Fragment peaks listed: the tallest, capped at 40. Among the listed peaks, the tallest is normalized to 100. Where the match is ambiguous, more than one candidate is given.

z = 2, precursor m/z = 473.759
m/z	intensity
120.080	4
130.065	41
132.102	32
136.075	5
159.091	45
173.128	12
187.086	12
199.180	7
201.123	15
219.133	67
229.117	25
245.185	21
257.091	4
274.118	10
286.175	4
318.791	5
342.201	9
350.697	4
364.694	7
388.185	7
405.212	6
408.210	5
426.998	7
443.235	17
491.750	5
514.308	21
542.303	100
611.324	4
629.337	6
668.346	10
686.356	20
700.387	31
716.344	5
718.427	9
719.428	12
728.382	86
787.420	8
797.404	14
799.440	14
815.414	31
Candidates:
1. GRSAAVWSL, 99%
Modifications: none
Chemical formula: C42H67N13O12
From protein: Serine/threonine-protein kinase pim-1 (PIM1, P11309)
Residues: 220-228
Organism: Homo sapiens
Residues whose order the peaks leave open: G1-A5
Fragment assignments: [(132.102, "y1"), (159.091, "immonium W"), (201.123, "y2-H2O"), (219.133, "y2"), (274.118, "int WS"), (364.694, "b7²⁺"), (405.212, "y3"), (408.210, "b8²⁺"), (443.235, "b5"), (514.308, "a6"), (542.303, "b6"), (700.387, "a7"), (728.382, "b7"), (787.420, "a8"), (797.404, "b8-H2O"), (815.414, "b8")]

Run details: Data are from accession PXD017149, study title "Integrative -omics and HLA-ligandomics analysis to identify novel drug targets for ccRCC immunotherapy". The specimen is from Homo sapiens. Keep in mind that nobody digested this sample with a protease before measuring it. Fragment spectra were generated by HCD and measured on LTQ Orbitrap.